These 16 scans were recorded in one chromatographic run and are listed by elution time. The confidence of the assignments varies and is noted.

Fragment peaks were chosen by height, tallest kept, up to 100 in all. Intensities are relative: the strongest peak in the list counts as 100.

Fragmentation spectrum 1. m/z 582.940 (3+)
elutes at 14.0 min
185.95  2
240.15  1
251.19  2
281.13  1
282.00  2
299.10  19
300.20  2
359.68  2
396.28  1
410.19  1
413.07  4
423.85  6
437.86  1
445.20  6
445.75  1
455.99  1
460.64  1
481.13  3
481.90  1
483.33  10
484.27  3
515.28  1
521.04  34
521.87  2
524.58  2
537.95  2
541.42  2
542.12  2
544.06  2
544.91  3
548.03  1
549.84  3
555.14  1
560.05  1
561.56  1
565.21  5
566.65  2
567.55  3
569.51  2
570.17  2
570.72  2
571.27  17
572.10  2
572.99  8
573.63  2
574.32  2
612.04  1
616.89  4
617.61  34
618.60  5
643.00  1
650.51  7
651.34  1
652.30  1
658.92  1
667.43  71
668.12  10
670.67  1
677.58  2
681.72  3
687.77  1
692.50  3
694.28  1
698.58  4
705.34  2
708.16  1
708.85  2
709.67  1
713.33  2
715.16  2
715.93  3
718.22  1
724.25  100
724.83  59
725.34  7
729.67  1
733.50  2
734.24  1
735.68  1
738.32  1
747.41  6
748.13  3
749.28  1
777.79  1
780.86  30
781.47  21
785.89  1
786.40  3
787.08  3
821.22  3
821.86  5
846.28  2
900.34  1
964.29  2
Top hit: NAINPQM[Oxidation]DGAPHPPDR via the M+1 peak
Confidence in the match: 0.99
Interpreted peaks: y13++ = 724.25, y12++ = 667.43, y14+++ = 521.04, y14++ = 780.86, b3+ = 299.10, y13+++ = 483.33, y8++ = 423.85, y9++ = 481.13, b15++ = 786.40, b2+ = 185.95

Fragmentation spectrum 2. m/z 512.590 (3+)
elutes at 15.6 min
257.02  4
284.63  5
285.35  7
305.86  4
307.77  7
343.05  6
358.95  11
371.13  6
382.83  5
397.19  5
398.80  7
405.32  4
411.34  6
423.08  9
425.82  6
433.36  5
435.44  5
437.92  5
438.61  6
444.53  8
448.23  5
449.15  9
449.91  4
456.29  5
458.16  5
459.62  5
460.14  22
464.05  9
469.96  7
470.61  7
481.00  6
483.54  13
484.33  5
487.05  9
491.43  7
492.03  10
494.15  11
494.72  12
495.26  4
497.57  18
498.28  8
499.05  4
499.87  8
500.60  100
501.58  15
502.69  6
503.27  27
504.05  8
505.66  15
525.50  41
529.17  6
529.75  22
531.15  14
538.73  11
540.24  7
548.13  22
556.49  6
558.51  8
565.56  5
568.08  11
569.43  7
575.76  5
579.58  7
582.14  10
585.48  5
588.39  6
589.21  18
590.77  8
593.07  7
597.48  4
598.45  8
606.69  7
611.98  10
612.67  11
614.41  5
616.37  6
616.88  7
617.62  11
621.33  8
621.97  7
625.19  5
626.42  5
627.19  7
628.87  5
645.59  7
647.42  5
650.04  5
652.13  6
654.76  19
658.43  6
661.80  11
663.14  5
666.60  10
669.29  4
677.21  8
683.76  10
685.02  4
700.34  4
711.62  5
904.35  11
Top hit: no confident match

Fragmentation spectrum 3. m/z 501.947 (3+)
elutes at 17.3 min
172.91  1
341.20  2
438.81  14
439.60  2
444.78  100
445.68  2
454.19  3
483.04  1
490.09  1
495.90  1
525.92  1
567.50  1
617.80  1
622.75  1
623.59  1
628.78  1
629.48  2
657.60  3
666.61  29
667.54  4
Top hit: GDPTKPIGGNILGHK
Confidence in the match: 0.90
Interpreted peaks: y13+++ = 444.78, y13++ = 666.61, y13-H2O+++ = 438.81, y4+ = 454.19, y13-H2O++ = 657.60

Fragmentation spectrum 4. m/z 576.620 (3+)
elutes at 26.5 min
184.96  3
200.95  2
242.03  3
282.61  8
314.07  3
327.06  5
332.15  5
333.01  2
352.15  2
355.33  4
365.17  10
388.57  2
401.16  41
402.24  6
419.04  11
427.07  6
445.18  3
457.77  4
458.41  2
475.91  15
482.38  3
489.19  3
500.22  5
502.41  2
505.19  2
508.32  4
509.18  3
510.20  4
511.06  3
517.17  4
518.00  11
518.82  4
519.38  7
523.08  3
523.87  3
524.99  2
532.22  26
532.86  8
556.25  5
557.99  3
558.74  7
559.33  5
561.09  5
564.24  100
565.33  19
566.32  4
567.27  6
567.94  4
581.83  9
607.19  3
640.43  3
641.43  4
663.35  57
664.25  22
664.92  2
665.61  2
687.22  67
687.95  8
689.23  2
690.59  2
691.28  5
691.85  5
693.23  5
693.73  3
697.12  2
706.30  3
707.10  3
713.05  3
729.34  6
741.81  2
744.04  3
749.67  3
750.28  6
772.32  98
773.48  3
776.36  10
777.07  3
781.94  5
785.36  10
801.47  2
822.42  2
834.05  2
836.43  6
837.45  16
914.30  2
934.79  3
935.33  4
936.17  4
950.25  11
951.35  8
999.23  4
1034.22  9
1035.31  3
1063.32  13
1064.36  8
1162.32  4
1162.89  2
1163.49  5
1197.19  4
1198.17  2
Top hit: KYADEVDEIVYPER via the M+2 peak
Confidence in the match: 0.65
Interpreted peaks: y4+ = 564.24, y5+ or b11++ = 663.35, y3+ = 401.16, b9++ = 532.22, y4+ isotope = 565.33, b8++ = 475.91, b9+ = 1063.32, b8+ = 950.25, y6+ = 776.36, b10++ = 581.83, b9+ isotope = 1064.36, b8+ isotope = 951.35, y3+ isotope = 402.24, b5+ = 607.19, b6+ = 706.30

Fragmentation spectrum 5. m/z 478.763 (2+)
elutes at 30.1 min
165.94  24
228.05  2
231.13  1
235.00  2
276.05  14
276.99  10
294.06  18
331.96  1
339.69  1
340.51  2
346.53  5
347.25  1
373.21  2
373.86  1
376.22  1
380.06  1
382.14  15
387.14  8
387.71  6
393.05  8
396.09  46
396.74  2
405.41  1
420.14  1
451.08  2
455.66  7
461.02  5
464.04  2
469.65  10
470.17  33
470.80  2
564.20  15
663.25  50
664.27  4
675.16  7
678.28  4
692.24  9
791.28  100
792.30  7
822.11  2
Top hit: LEHALVQF
Confidence in the match: 0.99
Interpreted peaks: b7+ = 791.28, b6+ = 663.25, b7++ = 396.09, y1+ = 165.94, y2+ = 294.06, b5+ = 564.20, y2-H2O+ = 276.05, precursor-H2O++ = 469.65, b7-H2O++ = 387.14, y3+ = 393.05, b7+ isotope = 792.30, b6+ isotope = 664.27, b4+ = 451.08, b3+ = 380.06

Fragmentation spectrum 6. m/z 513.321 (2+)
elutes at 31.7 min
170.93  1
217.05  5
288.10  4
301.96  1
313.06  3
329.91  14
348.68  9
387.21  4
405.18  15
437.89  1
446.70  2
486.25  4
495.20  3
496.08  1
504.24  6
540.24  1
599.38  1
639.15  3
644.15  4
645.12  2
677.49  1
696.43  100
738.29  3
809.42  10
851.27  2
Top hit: TDIPIVVIR
Confidence in the match: 0.99
Interpreted peaks: y6+ = 696.43, y7++ = 405.18, b3+ = 329.91, y7+ = 809.42, y6++ = 348.68, precursor-H2O++ = 504.24, b2+ = 217.05, y2+ = 288.10, y4+ = 486.25, y3+ = 387.21, b6+ = 639.15, b3-NH3+ = 313.06, b7+ = 738.29, b5+ = 540.24

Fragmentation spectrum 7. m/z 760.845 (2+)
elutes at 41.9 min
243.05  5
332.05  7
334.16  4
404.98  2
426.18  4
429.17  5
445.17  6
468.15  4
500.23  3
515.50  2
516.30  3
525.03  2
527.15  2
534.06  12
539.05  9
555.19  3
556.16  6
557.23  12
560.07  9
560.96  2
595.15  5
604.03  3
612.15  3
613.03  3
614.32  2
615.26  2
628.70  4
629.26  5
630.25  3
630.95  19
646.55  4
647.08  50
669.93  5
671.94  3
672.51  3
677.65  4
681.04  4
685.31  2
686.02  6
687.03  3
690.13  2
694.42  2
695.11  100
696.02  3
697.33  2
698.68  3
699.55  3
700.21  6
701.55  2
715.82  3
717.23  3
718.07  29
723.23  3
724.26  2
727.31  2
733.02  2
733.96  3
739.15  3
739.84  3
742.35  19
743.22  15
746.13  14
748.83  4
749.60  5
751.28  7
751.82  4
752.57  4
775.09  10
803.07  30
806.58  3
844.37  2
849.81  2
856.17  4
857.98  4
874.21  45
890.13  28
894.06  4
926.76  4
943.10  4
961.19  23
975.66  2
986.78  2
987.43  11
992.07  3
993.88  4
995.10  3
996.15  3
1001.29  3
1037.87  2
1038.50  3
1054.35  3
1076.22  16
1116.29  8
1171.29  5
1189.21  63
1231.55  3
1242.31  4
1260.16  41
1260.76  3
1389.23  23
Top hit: EAVDAEMQTVDAEI
Confidence in the match: 0.99
Interpreted peaks: b11+ = 1189.21, y6+ = 647.08, b8+ = 874.21, b12+ = 1260.16, a7+ = 718.07, b13+ = 1389.23, b7+ = 746.13, y7+ = 775.09, y3+ = 332.05, b11-H2O+ = 1171.29, b12-H2O+ = 1242.31, b8-H2O+ = 856.17

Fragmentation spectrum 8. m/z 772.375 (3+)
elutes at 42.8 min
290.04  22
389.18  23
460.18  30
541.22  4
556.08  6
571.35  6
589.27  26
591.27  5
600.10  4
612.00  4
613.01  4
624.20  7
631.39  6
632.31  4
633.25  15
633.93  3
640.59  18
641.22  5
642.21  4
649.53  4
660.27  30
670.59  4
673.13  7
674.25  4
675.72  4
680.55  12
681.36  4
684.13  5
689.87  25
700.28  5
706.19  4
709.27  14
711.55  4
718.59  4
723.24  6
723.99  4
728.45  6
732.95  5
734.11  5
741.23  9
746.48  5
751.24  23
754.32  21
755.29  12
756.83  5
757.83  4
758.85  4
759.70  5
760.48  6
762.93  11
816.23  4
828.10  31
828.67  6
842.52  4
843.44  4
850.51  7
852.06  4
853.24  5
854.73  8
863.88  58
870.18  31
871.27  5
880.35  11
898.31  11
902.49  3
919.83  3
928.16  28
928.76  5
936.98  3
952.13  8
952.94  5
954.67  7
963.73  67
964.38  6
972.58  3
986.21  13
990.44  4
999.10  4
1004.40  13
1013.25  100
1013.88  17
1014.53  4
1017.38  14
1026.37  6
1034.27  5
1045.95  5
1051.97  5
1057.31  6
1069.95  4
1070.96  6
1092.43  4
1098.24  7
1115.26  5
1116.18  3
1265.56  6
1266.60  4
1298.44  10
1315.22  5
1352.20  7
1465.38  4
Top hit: LVDDIGADVPLDELVDM[Oxidation]QADR
Confidence in the match: 0.99
Interpreted peaks: b19++ = 1013.25, y8+ = 963.73, y17-H2O++ = 928.16, y6+ = 751.24, y2+ = 290.04, y12++ = 709.27, b19-H2O++ = 1004.40, b9+ = 898.31, y16++ or b9-H2O+ = 880.35, b5+ = 556.08, y19++ = 1051.97, y13++ = 758.85, y9+ = 1092.43, y15++ = 852.06, y17++ = 936.98

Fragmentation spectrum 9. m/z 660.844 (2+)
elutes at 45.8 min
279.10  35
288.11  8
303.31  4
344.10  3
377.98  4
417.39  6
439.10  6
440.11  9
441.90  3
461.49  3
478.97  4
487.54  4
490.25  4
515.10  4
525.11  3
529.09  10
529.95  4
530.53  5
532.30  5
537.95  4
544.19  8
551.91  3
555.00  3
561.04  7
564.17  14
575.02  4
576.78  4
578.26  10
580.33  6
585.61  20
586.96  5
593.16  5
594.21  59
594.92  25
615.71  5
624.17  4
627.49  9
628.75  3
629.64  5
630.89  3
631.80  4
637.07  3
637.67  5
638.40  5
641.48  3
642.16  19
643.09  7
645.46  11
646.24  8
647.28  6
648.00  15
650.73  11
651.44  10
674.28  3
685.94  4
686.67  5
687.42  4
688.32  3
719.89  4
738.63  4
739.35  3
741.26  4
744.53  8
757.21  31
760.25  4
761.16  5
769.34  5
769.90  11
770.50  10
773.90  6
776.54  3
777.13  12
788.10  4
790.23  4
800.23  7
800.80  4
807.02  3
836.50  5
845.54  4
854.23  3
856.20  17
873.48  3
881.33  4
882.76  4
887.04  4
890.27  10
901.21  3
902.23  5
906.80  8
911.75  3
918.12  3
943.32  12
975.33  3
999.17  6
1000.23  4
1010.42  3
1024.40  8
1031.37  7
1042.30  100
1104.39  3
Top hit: GFPEIGGVVSVPY
Confidence in the match: 0.99
Interpreted peaks: b11+ = 1042.30, y2+ = 279.10, b8+ = 757.21, b9+ = 856.20, y5+ = 564.17, y8+ = 777.13, b10+ = 943.32, precursor-H2O++ = 651.44, y9+ = 890.27, b5+ = 544.19, b11-H2O+ = 1024.40, y3+ = 377.98

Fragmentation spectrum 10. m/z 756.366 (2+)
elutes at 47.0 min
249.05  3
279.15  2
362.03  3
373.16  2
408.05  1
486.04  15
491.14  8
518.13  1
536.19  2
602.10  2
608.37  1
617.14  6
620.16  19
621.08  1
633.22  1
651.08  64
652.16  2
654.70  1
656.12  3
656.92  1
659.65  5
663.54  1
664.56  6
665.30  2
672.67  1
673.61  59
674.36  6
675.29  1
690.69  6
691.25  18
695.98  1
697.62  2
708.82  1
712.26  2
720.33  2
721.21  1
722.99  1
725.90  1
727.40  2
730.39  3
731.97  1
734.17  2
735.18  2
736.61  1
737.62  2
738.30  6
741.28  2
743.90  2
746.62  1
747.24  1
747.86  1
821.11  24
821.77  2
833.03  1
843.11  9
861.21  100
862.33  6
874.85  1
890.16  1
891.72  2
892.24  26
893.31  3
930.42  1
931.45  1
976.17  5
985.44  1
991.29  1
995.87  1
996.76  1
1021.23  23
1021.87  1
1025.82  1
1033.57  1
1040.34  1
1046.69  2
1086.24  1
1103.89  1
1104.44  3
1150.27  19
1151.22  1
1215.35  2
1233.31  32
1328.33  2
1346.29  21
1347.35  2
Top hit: TFIEEAGIDQELF
Confidence in the match: 0.99
Interpreted peaks: b8+ = 861.21, y5+ = 651.08, b11+ = 1233.31, y8+ = 892.24, y7+ = 821.11, y9+ = 1021.23, b12+ = 1346.29, b5+ = 620.16, y10+ = 1150.27, b6+ = 691.25, b8-H2O+ = 843.11, b4+ = 491.14, b8+ isotope = 862.33, b9+ = 976.17, b3+ = 362.03, b10+ = 1104.44, y8+ isotope = 893.31, b2+ = 249.05, y5+ isotope = 652.16, b5-H2O+ = 602.10, y4+ = 536.19, b11-H2O+ = 1215.35, b12+ isotope = 1347.35, y2+ = 279.15, b5+ isotope = 621.08, y10+ isotope = 1151.22

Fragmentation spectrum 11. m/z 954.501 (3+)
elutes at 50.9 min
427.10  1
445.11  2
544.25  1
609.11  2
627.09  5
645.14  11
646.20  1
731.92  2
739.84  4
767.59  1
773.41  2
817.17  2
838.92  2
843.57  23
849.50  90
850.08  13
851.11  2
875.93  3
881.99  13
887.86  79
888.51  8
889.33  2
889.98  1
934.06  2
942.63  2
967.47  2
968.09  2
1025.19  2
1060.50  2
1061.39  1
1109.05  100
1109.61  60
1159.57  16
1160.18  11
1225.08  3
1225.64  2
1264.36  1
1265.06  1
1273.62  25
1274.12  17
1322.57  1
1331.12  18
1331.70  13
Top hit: TVDPMTPADEQVDDALEALRPVIPIR
Confidence in the match: 0.90
Interpreted peaks: y20++ = 1109.05, y24+++ = 887.86, y23++ = 1273.62, y23-H2O+++ = 843.57, y24++ = 1331.12, y21++ = 1159.57, b16++ = 850.08, y24-H2O+++ = 881.99, b6+ = 645.14, y20+++ = 739.84, y22++ = 1225.08, y17++ = 967.47, y18++ = 1025.19, y21+++ = 773.41, y22+++ = 817.17, b6+ isotope = 646.20

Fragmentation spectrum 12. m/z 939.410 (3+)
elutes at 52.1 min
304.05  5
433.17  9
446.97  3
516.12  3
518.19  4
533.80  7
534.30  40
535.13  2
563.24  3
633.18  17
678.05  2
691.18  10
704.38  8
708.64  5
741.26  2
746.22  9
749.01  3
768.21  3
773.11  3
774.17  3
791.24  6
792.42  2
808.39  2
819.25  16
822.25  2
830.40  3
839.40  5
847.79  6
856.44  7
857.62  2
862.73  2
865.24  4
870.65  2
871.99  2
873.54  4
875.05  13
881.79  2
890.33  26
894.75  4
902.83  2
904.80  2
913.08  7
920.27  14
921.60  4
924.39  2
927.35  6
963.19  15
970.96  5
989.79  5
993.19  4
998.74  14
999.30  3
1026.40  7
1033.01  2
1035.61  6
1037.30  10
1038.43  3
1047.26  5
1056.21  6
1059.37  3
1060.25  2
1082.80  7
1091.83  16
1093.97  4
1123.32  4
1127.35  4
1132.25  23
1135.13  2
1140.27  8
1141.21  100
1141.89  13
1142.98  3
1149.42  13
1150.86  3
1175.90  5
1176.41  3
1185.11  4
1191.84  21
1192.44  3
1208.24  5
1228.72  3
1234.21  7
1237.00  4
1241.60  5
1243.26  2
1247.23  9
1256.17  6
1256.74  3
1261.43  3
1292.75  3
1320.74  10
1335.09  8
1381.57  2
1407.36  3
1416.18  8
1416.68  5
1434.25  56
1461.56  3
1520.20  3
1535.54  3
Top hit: DSMLADLEDDETVTDQFADAVTEER via the M+1 peak
Confidence in the match: 0.99
Interpreted peaks: b21++ = 1141.21, b13+ = 1434.25, y4+ = 534.30, y8+ = 890.33, b21-H2O++ = 1132.25, b22++ = 1191.84, y5+ or b6+ = 633.18, y7+ = 819.25, y19++ or b20++ = 1091.83, b17++ = 963.19, b18++ = 998.74, b8+ = 875.05, y20++ = 1149.42, y12++ = 691.18, b24++ = 1320.74, y9+ = 1037.30, b7+ = 746.22, y3+ = 433.17, y6+ = 704.38, y14++ = 791.24, y22++ = 1241.60, y17++ = 970.96, y2+ = 304.05, y21++ = 1185.11, b5+ = 518.19, b14+ = 1535.54, y4-H2O+ = 516.12, y9+ isotope = 1038.43, b4+ = 446.97, y4+ isotope = 535.13, y12+ = 1381.57

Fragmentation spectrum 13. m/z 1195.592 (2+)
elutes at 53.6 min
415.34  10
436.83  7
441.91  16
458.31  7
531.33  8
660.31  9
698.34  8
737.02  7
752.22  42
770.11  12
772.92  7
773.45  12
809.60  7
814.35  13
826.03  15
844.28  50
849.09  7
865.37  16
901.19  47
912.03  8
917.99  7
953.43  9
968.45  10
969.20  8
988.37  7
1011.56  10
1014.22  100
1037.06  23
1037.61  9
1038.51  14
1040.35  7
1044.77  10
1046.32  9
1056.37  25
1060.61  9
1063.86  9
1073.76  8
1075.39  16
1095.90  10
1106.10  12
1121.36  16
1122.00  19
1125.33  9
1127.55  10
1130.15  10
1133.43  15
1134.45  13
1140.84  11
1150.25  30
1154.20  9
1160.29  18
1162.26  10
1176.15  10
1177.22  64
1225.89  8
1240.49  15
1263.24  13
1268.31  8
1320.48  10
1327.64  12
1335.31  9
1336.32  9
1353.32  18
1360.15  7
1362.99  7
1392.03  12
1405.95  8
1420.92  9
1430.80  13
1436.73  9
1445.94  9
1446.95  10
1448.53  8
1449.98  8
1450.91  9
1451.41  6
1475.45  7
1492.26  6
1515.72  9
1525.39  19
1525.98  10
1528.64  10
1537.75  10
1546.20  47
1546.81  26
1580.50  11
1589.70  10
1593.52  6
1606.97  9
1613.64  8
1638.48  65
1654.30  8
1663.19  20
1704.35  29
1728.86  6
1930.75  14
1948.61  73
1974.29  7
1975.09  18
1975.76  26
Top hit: TVGLDAESAPDALLGDLPNVYPY
Confidence in the match: 0.90
Interpreted peaks: b20+ = 1948.61, b17+ = 1638.48, b9+ = 844.28, y6+ = 752.22, y10+ = 1150.25, b11+ = 1056.37, y9+ = 1037.06, b16+ = 1525.39, b14+ = 1353.32, y7+ = 865.37, y3+ = 441.91, b9-H2O+ = 826.03, b13+ = 1240.49, b20-H2O+ = 1930.75, y11+ = 1263.24, b14-H2O+ = 1335.31, b8+ = 772.92

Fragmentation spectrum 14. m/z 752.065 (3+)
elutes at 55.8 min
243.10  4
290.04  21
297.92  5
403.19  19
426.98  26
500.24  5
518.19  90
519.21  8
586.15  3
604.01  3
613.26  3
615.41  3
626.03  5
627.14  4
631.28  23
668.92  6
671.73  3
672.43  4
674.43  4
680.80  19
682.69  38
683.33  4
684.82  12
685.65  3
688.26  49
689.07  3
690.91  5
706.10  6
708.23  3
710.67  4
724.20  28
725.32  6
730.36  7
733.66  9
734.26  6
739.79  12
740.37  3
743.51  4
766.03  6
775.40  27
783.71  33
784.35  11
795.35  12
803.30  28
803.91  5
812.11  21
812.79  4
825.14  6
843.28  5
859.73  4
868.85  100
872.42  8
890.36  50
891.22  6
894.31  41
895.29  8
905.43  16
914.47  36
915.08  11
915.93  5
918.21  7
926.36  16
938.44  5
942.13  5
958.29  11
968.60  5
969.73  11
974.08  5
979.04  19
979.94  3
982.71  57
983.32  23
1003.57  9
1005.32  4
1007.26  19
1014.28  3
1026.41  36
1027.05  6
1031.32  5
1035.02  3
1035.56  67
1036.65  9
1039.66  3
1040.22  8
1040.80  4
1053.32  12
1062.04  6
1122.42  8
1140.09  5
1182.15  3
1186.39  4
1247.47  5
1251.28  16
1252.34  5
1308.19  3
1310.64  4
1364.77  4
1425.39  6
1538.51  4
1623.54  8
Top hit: AILEPSIAVLDEIDSGLDIDR
Confidence in the match: 0.99
Interpreted peaks: b17++ = 868.85, y4+ = 518.19, y19++ = 1035.56, b19++ = 982.71, y8+ = 890.36, y6+ = 688.26, b9+ = 894.31, b13++ = 682.69, y19-H2O++ = 1026.41, y17++ = 914.47, b15++ = 783.71, b16-H2O++ = 803.30, b7+ = 724.20, y7+ = 775.40, b4+ = 426.98, y5+ = 631.28, b16++ = 812.11, y2+ = 290.04, y12++ = 680.80, y18++ = 979.04, y3+ = 403.19, y17-H2O++ = 905.43, b18++ = 926.36, b8+ = 795.35, y9+ = 1003.57, y8-H2O+ = 872.42, y4+ isotope = 519.21, b11+ = 1122.42, b20++ = 1040.22, b9+ isotope = 895.29, y13++ = 730.36, y14++ = 766.03, b7+ isotope = 725.32, y8+ isotope = 891.22, y11+ = 1247.47, y4-H2O+ = 500.24, b13+ = 1364.77, b14++ = 740.37, y6+ isotope = 689.07, y5-H2O+ = 613.26

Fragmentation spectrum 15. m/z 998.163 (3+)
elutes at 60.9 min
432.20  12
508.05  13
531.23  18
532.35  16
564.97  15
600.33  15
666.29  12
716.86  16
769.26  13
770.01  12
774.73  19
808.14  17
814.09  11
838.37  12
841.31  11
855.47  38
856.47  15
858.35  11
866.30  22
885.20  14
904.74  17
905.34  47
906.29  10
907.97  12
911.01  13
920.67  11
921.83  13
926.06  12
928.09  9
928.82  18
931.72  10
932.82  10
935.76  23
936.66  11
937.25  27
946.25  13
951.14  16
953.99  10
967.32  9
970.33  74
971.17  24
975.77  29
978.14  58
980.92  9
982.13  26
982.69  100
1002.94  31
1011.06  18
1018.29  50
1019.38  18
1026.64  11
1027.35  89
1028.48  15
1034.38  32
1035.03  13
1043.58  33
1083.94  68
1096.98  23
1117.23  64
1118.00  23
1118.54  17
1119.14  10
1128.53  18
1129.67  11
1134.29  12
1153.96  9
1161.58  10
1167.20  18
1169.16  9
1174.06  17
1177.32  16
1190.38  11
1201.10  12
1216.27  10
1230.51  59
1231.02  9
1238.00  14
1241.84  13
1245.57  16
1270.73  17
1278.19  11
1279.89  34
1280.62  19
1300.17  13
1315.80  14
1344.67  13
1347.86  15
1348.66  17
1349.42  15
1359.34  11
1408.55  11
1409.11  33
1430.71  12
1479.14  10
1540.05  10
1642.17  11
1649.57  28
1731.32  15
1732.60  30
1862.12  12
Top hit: YLDADEVVIVTDVEGIMTGDPQVVEGAR via the M+2 peak
Confidence in the match: 0.90
Interpreted peaks: b18++ = 982.69, y10+ = 1027.35, y9+ = 970.33, y21-H2O++ = 1083.94, b21++ = 1117.23, b23++ = 1230.51, b9+ = 1018.29, b8+ = 905.34, y8+ = 855.47, b24++ = 1279.89, b27++ = 1409.11, y20++ = 1043.58, y18++ = 937.25, y9+ isotope = 971.17, b16++ = 866.30, y5+ = 531.23, b9+ isotope = 1019.38, b19++ = 1011.06, y11+ = 1128.53, y10+ isotope = 1028.48, y8+ isotope = 856.47, y25++ = 1300.17, b25++ = 1344.67, y4+ = 432.20, y11+ isotope = 1129.67, b8+ isotope = 906.29

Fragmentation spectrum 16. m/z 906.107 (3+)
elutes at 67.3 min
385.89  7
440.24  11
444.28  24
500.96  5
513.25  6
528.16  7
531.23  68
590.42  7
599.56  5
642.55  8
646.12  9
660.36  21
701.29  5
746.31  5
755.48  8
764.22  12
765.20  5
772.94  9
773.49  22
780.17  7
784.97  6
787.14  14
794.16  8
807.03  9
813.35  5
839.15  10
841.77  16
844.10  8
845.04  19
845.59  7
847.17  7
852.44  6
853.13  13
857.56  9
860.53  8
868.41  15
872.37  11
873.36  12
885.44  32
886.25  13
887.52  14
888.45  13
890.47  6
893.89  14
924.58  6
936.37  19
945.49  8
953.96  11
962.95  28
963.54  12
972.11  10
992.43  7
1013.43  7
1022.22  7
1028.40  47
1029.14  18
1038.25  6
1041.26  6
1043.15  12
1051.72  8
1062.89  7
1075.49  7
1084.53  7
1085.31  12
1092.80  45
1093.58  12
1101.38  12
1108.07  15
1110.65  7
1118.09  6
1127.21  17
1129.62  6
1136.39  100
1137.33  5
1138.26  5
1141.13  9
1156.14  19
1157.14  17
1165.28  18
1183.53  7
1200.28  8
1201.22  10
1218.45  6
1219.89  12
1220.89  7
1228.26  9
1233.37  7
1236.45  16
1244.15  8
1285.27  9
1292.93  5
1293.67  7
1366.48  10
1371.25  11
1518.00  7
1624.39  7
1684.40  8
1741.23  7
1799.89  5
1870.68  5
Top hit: GSVAADDADAVLAEVSDALTALESPDGR via the M+1 peak
Confidence in the match: 0.99
Interpreted peaks: b24++ = 1136.39, y5+ = 531.23, b22++ = 1028.40, b23++ = 1092.80, b19++ = 885.44, b21-H2O++ = 962.95, y4+ = 444.28, y7+ = 773.49, y6+ = 660.36, b20++ = 936.37, y25++ = 1236.45, y22++ = 1108.07, b10+ = 873.36, y17++ = 872.37, y24++ = 1201.22, b21++ = 972.11, y16-H2O++ = 807.03, y9+ = 945.49, b17++ = 794.16, y7-H2O+ = 755.48, y5-H2O+ = 513.25, y11+ = 1129.62, b17-H2O++ = 784.97

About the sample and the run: Species in the dataset: Halobacterium salinarum and Homo sapiens. The study monitors systematic precursor mass shifts in high-resolution LC-MS/MS proteomics data, using tryptic digests of Halobacterium salinarum NRC-1 lysates, including a gas vesicle-depleted lysate, and human lung adenocarcinoma cell line lysates. This run is a gas vesicle-depleted lysate of H. salinarum NRC-1. Recorded for this sample: strain: NRC-1; material: gas vesicle-depleted cell lysate; medium: complex Halobacterium medium with trace metals (CM+). Enzyme used for proteolysis: trypsin. Fragment spectra were generated by CID and measured on LTQ Orbitrap. Fragment tolerance: 0.5 m/z.